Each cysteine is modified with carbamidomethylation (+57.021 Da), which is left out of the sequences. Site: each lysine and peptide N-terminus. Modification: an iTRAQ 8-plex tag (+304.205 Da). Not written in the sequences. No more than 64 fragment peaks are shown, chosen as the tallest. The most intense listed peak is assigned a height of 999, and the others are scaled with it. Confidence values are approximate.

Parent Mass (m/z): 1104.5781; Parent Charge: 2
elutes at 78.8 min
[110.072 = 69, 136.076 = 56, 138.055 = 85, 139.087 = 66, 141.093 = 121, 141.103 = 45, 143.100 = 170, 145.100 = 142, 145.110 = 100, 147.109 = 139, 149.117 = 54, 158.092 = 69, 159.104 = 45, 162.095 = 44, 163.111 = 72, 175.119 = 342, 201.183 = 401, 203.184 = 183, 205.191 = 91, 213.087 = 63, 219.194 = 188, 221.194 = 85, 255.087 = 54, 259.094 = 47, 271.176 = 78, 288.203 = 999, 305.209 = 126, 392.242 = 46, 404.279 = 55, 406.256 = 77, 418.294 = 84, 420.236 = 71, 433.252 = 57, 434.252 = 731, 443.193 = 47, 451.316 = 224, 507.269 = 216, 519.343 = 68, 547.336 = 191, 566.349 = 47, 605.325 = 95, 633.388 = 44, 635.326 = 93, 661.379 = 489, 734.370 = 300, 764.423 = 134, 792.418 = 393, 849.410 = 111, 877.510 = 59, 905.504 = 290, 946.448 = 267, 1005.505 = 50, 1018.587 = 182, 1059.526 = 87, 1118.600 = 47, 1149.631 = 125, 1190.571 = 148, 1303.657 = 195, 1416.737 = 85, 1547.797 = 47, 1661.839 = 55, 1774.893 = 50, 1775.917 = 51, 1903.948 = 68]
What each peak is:
175.119  y1
288.203  y2
605.325  y5
734.370  y6
849.410  y7
946.448  y8
1059.526  y9
1190.571  y10
1303.657  y11
1416.737  y12
1547.797  y13
1661.839  y14
1774.893  y15
434.252  b1
547.336  b2
661.379  b3
792.418  b4
905.504  b5
1018.587  b6
1149.631  b7
158.092  y1-NH3
271.176  y2-NH3
1903.948  b14-NH3
406.256  a1
519.343  a2
633.388  a3
764.423  a4
877.510  a5
213.087  PD internal
Matches:
  ELNMIIMLPDETTDLR 0.99
Modified residues: only the fixed ones
Elemental formula: C88[13C]7H162N23[15N]O31S2
Calculated mass: 2207.1484 Da
Intensity explained: 63%
Bonds covered: 13 of 15
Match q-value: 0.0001
Source protein: Serpin B6 (SERPINB6, P35237)
Protein positions: 227-242
Protein's organism: Homo sapiens
Measured neutral mass: 2207.142 Da
Order not fixed by the main ion series: T12-D14

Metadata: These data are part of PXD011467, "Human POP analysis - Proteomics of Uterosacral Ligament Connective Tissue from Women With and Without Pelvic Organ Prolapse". The sample is from Homo sapiens. Sample details: material: uterosacral ligament connective tissue. Protease: trypsin. Acquired on Q Exactive.